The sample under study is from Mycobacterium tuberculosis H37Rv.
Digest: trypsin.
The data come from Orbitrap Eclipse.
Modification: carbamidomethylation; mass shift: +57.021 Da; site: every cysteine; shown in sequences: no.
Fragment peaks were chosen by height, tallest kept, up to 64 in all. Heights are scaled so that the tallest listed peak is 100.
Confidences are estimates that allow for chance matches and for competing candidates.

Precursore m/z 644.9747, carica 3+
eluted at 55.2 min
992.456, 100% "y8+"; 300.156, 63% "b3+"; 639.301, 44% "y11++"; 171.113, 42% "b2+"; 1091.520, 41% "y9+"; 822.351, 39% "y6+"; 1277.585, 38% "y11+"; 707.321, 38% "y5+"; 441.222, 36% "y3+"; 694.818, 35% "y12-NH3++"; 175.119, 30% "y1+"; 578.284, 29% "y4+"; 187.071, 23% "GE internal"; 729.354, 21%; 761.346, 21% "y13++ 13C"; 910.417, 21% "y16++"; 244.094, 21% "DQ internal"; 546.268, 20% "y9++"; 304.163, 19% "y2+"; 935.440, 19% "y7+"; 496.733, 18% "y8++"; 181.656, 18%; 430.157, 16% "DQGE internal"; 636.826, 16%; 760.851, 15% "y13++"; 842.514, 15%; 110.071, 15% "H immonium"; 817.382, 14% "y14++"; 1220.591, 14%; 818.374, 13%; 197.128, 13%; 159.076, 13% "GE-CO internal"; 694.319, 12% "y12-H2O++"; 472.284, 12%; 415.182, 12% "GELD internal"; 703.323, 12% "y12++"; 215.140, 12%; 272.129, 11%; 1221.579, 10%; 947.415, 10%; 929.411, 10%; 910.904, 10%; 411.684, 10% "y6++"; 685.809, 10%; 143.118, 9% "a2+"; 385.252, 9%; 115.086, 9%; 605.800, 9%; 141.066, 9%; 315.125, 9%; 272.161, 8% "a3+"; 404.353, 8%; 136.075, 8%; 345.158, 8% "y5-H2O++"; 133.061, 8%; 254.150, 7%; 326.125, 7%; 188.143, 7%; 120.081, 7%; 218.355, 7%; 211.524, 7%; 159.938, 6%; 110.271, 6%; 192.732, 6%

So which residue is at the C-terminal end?
R, arginine.

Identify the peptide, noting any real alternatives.
IGELDQGEVGLDEHHER
Estimated confidence: 99%
Alternatives: none close

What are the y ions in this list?
y1, y2, y3, y4, y5, y6, y7, y8, y9, y11, y12, y13, y14 and y16.